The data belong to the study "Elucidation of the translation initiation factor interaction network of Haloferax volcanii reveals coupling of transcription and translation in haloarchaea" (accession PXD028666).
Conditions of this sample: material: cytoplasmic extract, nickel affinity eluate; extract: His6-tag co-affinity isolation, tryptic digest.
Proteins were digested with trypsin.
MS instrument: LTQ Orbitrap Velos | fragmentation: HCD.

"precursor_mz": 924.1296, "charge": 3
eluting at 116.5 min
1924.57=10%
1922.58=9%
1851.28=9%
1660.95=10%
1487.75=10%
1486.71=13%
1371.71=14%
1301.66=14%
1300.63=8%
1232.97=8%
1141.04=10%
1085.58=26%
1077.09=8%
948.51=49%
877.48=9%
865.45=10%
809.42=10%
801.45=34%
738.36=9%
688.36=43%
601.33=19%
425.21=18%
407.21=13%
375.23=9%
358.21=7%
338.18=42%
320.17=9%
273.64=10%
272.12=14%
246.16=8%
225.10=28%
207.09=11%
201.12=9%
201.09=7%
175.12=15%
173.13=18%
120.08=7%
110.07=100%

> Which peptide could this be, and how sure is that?
TVHSLAEALTNFDASQHFISPESLR
Probability: 0.99

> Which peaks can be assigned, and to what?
{"y1": 175.12, "y3": 375.23, "y5": 601.33, "y6": 688.36, "y7": 801.45, "y8": 948.51, "y9": 1085.58, "y12": 1371.71, "y13": 1486.71, "b2": 201.12, "b3": 338.18, "b4": 425.21, "b8": 809.42, "y3-NH3": 358.21, "b3-H2O": 320.17, "b4-H2O": 407.21, "a2": 173.13, "int(AE)": 201.09, "int(HS-H2O)": 207.09, "int(HS)": 225.10, "int(AEA)": 272.12, "immonium H": 110.07, "immonium F": 120.08}

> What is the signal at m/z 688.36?
m/z 688.36 is identified as y6, representing the last 6 residues (SPESLR), charge 1+.

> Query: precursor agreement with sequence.
A theoretical m/z of 924.1313 puts the error at -1.9 ppm.